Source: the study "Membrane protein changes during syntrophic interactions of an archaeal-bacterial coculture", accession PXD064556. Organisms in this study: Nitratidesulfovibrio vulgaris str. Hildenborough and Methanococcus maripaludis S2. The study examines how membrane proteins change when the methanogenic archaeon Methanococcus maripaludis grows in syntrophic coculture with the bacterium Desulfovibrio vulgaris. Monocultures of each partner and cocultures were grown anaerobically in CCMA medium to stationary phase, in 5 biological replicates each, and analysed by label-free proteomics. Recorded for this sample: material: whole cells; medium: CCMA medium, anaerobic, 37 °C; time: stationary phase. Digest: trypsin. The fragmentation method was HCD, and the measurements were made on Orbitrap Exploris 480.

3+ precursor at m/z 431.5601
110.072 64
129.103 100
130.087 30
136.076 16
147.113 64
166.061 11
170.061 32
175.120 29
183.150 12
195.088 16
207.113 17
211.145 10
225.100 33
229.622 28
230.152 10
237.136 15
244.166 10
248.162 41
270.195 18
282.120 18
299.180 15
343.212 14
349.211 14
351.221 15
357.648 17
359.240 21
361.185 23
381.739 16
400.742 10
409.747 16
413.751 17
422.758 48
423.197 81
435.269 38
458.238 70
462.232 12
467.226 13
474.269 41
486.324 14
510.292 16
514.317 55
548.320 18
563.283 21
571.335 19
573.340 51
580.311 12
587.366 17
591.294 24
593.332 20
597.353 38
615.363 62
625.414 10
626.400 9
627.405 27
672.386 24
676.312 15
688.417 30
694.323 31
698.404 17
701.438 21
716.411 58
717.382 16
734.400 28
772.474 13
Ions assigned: y1+ +R at 175.120, y3+ +GE at 361.185, y4+ +P at 458.238, y4++ at 229.622, b2+ +SH at 225.100, b5+ +PLL at 548.320, H immonium at 110.072
What it could be:
* SHPLLADTPGER [90%]
Mods: none
Molecular formula: C55H89N17O19
Mass error: +4.9 ppm
Share of listed intensity explained: 15%
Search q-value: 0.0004
Protein match: Indolepyruvate oxidoreductase subunit IorA (DVU_1951, Q72AP1)
Species: Nitratidesulfovibrio vulgaris
Measured neutral mass: 1291.658 Da
Order taken from the database: S1-H2, P3-L5, A6-T8, G10-E11
Looks chimeric with: HGIDPAKVDAIR/3 at m/z 431.24, with b2+ at 195.088, y3+ at 359.240, y4+ at 474.269, y5+ at 573.340, b6+ at 591.294, y6+ at 701.438, y7+ at 772.474